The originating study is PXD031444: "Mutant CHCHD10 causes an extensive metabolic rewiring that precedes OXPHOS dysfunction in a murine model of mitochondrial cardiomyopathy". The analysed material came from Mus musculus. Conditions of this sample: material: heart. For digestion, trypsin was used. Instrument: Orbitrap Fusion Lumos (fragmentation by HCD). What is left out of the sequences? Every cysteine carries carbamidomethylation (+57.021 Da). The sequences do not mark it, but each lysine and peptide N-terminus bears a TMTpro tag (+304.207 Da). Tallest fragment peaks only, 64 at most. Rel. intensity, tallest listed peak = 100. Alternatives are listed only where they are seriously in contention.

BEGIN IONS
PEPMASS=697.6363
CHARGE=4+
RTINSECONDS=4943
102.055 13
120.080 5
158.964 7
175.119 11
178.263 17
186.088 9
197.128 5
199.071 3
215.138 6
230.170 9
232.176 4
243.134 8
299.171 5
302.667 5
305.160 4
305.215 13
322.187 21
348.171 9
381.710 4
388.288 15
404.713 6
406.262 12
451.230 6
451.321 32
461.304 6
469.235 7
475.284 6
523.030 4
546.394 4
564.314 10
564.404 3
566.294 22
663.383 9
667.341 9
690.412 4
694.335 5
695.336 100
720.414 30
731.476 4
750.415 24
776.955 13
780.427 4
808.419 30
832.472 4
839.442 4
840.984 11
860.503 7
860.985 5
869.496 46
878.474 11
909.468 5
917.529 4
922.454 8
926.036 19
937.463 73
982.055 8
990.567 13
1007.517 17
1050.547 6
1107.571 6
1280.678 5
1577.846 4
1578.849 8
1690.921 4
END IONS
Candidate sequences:
1. TCEIEIGQLKEQSVLEFR, very strong
Modified residues: only the fixed ones
Molecular formula: C110[13C]14H205N27[15N]4O38S
Monoisotopic mass: 2786.5134 Da
Mass error: +1.0 ppm
Bond coverage: 17 of 17
Protein match: Titin (Ttn, A2ASS6)
Location: 29306-29323
Protein's organism: Mus musculus
Observed mass: 2786.516 Da
Peaks accounted for:
E immonium	102.055
F immonium	120.080
y1	175.119
int. GQ	186.088
int. EI-CO	215.138
int. EI	243.134
int. IGQ	299.171
y2-NH3	305.160
whole tag	305.215
y2	322.187
b1	406.262
y3	451.230
int. LK	546.394
y4	564.314
b2	566.294
y5	663.383
a3	667.341
int. KEQ	690.412
b3	695.336
y9^2+	720.414
int. GQLK	731.476
y6	750.415
y10^2+	776.955
a4	780.427
b4	808.419
y11-NH3^2+	832.472
y11^2+	840.984
y12-NH3^2+	860.985
y12^2+	869.496
y7	878.474
a5	909.468
y13-NH3^2+	917.529
y13^2+	926.036
b5	937.463
y14^2+	990.567
y8	1007.517
b6	1050.547
b7	1107.571